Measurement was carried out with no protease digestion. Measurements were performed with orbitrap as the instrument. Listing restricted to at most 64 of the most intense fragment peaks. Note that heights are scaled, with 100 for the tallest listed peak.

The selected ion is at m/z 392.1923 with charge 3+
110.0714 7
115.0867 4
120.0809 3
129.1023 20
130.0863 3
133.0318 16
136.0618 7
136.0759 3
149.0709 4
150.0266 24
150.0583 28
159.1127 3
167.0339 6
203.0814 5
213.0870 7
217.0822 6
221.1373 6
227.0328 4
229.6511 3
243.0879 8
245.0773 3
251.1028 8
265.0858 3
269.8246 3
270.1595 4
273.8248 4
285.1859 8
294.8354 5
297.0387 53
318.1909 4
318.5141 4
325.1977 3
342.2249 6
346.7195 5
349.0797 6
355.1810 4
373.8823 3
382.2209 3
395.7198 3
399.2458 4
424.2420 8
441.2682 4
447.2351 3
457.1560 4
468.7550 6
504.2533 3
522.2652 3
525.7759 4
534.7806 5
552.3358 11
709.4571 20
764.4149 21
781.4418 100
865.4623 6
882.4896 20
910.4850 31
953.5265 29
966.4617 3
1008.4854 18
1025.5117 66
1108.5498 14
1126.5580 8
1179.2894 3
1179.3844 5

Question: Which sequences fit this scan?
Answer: RQRKPDEDM
Conf.: very strong, 99%

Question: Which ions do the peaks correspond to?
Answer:
ion	m/z
y1	150.06
internal PD	213.09
internal DE-CO	217.08
b3++	221.14
internal DE	245.08
y2	265.09
b4++	285.19
b5-NH3++	325.20
b6-H2O++	382.22
b3-NH3	424.24
b3	441.27
b7-NH3++	447.24
internal PDED	457.16
b8-H2O++	504.25
b4-NH3	552.34
b6-NH3	764.41
b6	781.44
a7	882.49
b7	910.49
b8-NH3	1008.49
b8	1025.51

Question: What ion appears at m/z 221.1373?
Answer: Assignment for m/z 221.1373: b3++, i.e. the first 3 residues (RQR), charge 2+.